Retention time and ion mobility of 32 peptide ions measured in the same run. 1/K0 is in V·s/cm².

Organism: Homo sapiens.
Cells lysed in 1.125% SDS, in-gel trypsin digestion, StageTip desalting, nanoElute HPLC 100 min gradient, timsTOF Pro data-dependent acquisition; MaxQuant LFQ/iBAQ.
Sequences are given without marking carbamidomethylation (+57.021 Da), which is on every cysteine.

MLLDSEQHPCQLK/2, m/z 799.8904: 33.5 min, 1/K0 1.080
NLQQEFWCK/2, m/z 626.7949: 51.0 min, 1/K0 0.916
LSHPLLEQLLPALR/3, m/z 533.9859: 82.0 min, 1/K0 0.810
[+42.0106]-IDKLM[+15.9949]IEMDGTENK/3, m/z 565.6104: 45.0 min, 1/K0 0.822
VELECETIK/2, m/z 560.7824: 28.9 min, 1/K0 0.869
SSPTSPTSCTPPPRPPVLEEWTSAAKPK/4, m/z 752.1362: 60.0 min, 1/K0 0.961
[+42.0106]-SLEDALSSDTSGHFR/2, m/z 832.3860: 49.5 min, 1/K0 1.062
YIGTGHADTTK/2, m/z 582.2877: 6.4 min, 1/K0 0.890
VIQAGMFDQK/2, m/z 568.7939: 36.3 min, 1/K0 0.893
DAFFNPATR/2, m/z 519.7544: 42.8 min, 1/K0 0.841
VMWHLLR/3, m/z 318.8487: 46.9 min, 1/K0 0.701
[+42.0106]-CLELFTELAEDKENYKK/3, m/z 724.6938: 79.7 min, 1/K0 0.897
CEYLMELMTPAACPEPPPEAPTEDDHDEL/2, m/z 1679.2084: 86.4 min, 1/K0 1.495
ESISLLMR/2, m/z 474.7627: 53.5 min, 1/K0 0.819
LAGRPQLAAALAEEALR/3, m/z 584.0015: 68.9 min, 1/K0 0.835
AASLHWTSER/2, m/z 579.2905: 17.5 min, 1/K0 0.897
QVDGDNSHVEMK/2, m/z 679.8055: 7.8 min, 1/K0 0.965
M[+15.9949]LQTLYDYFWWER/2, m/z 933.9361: 88.8 min, 1/K0 1.128
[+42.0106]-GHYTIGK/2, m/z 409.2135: 10.0 min, 1/K0 0.775
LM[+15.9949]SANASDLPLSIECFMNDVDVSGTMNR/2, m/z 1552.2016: 92.2 min, 1/K0 1.453
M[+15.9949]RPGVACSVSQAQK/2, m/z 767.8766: 8.4 min, 1/K0 1.015
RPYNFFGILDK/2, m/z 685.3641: 74.1 min, 1/K0 0.974
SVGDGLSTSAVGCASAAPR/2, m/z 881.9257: 40.2 min, 1/K0 1.078
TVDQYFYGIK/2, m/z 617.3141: 57.9 min, 1/K0 0.914
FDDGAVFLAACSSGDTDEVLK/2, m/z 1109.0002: 77.1 min, 1/K0 1.229
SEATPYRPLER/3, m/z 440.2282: 16.8 min, 1/K0 0.759
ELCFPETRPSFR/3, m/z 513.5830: 52.1 min, 1/K0 0.783
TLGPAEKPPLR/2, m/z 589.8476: 20.2 min, 1/K0 0.921
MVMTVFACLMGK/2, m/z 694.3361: 85.7 min, 1/K0 0.978
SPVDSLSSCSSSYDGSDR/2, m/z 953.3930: 35.7 min, 1/K0 1.122
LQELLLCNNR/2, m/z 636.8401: 46.1 min, 1/K0 0.937
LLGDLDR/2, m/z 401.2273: 31.0 min, 1/K0 0.770